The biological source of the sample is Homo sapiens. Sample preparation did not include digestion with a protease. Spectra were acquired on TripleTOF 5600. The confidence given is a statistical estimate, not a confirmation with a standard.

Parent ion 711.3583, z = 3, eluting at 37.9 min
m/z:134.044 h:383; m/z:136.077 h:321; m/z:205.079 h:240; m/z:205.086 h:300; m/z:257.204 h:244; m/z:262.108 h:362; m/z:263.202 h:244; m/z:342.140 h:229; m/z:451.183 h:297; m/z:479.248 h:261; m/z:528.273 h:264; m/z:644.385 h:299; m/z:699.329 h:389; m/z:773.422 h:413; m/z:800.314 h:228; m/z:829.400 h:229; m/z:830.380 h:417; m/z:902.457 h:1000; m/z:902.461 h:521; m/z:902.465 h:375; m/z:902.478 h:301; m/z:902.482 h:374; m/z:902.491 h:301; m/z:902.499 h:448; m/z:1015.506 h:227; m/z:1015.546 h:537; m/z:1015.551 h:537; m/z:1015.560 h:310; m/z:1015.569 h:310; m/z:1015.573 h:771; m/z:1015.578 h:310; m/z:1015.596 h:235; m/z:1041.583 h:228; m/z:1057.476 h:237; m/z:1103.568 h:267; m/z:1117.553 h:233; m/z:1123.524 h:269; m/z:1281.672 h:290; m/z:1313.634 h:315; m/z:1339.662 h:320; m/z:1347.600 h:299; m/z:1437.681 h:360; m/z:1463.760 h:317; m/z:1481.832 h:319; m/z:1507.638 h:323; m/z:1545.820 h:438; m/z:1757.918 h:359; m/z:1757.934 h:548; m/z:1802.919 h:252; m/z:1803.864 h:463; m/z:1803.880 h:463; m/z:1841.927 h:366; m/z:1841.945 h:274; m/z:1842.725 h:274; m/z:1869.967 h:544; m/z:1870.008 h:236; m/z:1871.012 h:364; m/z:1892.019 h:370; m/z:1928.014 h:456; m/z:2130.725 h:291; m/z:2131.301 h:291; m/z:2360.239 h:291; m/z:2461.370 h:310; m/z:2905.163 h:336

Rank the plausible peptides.
- [Gln->pyro-Glu]-QKTGTAEMSSILEERILGAD	0.99

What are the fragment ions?
m/z 134.044: y1+
m/z 205.079: y2+
m/z 262.108: y3+
m/z 644.385: y6+
m/z 699.329: b7+
m/z 773.422: y7+
m/z 830.380: b8+
m/z 902.457: y8+
m/z 1015.546: y9+
m/z 1117.553: b11+
m/z 1545.820: y14-NH3+
m/z 1757.918: b16+
m/z 1871.012: b17+
m/z 1928.014: b18+

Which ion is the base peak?
The m/z 902.457 peak is y8+, meaning the last 8 residues (EERILGAD), charge 1+.